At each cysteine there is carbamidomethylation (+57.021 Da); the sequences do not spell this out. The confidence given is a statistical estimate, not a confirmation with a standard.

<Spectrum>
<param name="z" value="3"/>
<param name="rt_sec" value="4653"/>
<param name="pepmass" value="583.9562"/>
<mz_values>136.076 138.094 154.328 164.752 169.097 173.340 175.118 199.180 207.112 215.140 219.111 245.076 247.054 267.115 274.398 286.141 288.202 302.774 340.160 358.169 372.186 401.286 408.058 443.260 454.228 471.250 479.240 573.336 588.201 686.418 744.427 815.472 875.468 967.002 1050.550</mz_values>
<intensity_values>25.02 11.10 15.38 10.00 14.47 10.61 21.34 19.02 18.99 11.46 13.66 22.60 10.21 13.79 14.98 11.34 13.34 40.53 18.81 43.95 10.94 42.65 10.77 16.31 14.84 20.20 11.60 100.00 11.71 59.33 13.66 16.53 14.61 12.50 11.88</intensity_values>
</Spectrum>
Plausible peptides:
* EDVDELSFEIGDLIR	very strong, 99%
Modifications: none
Elemental formula: C76H120N18O29
Theoretical neutral mass: 1748.8469 Da
Precursor mass error: -0.1 ppm
Bond coverage: 6 of 14
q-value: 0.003
Protein match: Amphiphysin (Amph, Q7KLE5)
Precursor neutral mass: 1748.847 Da
Order not shown by the fragments: E1-D2, V3-E9, G11-D12
Fragment assignments: {"175.118": "y1+", "245.076": "b2+", "286.141": "int. IGD", "288.202": "y2+", "401.286": "y3+", "573.336": "y5+", "686.418": "y6+"}

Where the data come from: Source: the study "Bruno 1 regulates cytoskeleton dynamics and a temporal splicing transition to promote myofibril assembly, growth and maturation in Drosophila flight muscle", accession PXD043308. Biological source: Drosophila melanogaster. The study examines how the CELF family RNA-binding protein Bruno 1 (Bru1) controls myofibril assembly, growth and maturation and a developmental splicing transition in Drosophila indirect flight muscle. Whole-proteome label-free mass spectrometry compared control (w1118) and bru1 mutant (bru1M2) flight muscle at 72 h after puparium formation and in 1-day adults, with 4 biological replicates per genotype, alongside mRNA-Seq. Peptides were produced with trypsin as the protease. These are HCD spectra acquired on Q Exactive HF.